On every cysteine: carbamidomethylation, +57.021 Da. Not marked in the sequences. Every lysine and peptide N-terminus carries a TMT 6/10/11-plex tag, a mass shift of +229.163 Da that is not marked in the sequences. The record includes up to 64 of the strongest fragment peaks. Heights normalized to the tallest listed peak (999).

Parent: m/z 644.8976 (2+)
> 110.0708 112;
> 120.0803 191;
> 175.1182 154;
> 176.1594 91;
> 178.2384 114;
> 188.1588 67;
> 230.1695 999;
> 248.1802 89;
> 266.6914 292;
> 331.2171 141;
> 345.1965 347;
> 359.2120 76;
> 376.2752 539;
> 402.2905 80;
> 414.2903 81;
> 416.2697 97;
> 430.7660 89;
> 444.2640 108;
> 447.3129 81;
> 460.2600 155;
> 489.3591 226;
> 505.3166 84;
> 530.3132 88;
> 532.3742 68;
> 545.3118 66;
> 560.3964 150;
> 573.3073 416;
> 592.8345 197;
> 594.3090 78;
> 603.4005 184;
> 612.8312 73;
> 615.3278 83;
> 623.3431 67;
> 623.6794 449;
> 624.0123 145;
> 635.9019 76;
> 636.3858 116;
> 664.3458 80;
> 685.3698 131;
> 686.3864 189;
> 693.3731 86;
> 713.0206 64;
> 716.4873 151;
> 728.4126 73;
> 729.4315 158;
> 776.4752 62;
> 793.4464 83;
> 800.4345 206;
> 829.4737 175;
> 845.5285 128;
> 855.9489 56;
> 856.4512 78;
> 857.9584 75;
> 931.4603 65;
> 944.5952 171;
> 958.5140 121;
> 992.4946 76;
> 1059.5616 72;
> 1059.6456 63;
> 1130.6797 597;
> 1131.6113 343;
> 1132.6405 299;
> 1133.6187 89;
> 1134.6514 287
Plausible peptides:
1. DIDLNLK: 30%
2. DLDINLK: 30%
3. DLDLNLK: 30%
These differ only by I and L, which have the same mass.
Observed mass: 1287.781 Da
Peak assignments, assuming the first: intact tag 230.1695, b1 345.1965, y1 376.2752, y2 489.3591, a3 545.3118, b3 573.3073, y3 603.4005, p-NH3 2+ 636.3858, b4 686.3864, y4 716.4873, b5 800.4345, y6 944.5952

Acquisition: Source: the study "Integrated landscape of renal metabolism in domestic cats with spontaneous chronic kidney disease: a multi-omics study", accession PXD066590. Taxon: Felis catus. Recorded for this sample: material: kidney cortex. enzyme=trypsin. Spectra were acquired on Orbitrap Fusion Lumos.